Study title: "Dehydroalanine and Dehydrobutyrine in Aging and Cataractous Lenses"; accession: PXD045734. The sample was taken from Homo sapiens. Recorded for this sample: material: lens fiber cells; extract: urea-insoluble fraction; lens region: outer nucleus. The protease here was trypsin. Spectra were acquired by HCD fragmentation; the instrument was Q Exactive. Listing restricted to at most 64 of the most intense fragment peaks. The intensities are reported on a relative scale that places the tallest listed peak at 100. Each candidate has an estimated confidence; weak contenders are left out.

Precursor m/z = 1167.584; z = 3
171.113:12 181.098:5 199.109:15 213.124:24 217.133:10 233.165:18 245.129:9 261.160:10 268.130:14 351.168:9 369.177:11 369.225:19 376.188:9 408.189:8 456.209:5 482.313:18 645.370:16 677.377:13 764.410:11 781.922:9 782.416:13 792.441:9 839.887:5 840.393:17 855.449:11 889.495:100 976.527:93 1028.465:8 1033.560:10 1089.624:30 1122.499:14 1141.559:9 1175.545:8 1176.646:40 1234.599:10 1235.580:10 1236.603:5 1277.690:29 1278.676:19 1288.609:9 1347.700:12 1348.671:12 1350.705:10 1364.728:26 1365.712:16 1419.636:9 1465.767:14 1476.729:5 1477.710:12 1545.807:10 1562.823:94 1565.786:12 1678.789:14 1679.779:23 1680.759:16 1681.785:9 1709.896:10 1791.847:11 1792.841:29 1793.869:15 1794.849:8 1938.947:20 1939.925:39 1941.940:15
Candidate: LFDQFFGEHLLESDLFPTSTSLSPFYLRPP
Match probability: 0.99
Modifications: none
Explained intensity: 65%
Cleavages seen: 19 of 29
Order taken from the database: L1-F2, Q4-L10, L11-E12, S13-D14
Annotation: 171.113 internal-PT-CO | 181.098 internal-PT-H2O | 199.109 internal-PT | 213.124 y2 | 217.133 internal-FP-CO | 233.165 a2 | 245.129 internal-FP | 261.160 b2 | 369.225 y3 | 376.188 b3 | 482.313 y4 | 645.370 y5 | 677.377 internal-PFYLR | 781.922 y14++ | 792.441 y6 | 839.887 b14++ | 855.449 y15++ | 889.495 y7 | 976.527 y8 | 1089.624 y9 | 1176.646 y10 | 1234.599 b10 | 1277.690 y11 | 1364.728 y12 | 1465.767 y13 | 1476.729 b12 | 1545.807 y14-NH3 | 1562.823 y14 | 1678.789 b14 | 1679.779 b14 isotope | 1709.896 y15 | 1791.847 b15 | 1938.947 b16